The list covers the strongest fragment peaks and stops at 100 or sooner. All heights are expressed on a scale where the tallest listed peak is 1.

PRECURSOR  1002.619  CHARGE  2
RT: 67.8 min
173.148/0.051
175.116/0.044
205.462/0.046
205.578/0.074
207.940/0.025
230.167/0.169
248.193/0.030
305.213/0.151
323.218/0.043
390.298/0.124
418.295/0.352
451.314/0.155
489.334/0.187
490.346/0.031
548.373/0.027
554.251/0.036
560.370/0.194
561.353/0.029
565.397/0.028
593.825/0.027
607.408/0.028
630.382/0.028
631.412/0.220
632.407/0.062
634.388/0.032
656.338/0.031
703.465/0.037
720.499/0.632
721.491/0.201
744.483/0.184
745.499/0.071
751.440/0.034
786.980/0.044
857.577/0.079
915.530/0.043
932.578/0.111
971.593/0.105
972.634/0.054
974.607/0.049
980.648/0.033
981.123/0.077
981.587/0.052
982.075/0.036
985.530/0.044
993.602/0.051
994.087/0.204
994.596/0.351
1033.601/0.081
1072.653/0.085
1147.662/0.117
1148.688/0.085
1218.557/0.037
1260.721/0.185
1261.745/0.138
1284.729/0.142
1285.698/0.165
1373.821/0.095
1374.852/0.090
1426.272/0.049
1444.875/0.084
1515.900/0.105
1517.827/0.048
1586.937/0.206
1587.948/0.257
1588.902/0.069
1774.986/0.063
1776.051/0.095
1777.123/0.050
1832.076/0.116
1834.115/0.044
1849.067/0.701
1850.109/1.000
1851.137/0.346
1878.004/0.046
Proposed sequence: [TMTpro]-IAAAILNTPDLRK[TMTpro]
Assignment confidence: 99%
Not ruled out: none found
Molecular formula: C78[13C]14H160N20[15N]4O24; Calculated mass: 2003.2388 Da; Matched intensity: 46%; Cleavages seen: 11 of 12; Organism: Homo sapiens; Residues the ladder does not order: P9-D10
Fragment ions:
tag ion 305.213
a1 390.298
b1 418.295
y1 451.314
b2 489.334
b3 560.370
y2 607.408
b4 631.412
y3-NH3 703.465
y3 720.499
b5 744.483
b6 857.577
y5 932.578
b7 971.593
precursor-H2O^2 993.602
precursor-NH3^2 994.087
precursor-NH3^2+i 994.596
b8 1072.653
y7 1147.662
b10 1284.729
y9 1373.821
y10 1444.875
y11 1515.900
y12 1586.937
y12+i 1587.948

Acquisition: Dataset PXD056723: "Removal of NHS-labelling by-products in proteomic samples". Organisms in this study: Homo sapiens and Bos taurus. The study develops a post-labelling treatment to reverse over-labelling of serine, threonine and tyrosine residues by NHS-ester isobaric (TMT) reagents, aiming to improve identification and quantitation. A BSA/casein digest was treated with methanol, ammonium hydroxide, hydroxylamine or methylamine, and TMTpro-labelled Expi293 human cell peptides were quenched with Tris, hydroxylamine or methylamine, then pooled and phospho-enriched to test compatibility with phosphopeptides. Recorded for this sample: strain: Expi293; material: cell line tryptic peptides; treatment: Tris quench. The digestion used trypsin. The instrument in this experiment was Orbitrap Ascend; ions were fragmented by HCD.